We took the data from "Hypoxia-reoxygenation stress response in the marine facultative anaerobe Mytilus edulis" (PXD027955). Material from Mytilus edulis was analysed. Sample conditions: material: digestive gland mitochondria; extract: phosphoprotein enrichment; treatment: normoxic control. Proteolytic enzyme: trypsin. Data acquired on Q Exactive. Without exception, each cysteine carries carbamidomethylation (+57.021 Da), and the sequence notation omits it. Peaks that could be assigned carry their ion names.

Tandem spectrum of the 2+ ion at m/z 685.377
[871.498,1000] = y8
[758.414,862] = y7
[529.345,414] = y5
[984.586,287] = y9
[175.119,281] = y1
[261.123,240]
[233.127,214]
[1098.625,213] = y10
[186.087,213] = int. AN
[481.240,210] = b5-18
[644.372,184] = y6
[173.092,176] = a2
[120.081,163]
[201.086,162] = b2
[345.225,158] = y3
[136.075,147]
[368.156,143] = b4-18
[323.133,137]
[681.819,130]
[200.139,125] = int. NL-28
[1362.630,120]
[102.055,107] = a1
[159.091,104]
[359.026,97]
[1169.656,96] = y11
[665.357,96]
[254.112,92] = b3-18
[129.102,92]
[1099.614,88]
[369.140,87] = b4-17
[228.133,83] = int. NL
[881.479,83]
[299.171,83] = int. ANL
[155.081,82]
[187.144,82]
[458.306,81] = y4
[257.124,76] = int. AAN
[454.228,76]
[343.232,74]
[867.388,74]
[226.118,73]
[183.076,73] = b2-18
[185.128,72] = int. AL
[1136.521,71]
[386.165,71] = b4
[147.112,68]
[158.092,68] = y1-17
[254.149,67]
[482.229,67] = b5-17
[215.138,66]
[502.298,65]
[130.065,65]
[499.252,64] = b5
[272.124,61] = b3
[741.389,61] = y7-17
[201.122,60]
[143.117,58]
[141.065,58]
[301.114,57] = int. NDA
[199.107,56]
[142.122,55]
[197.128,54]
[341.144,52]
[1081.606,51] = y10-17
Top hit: EAANLLNDALGIR
Confidence in the match: near certain, 99%
Modifications: none; Calculated mass: 1368.7361 Da; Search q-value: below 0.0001; From protein: Kinesin light chain (MEDL_11661, A0A8S3QPN7); Organism: Mytilus edulis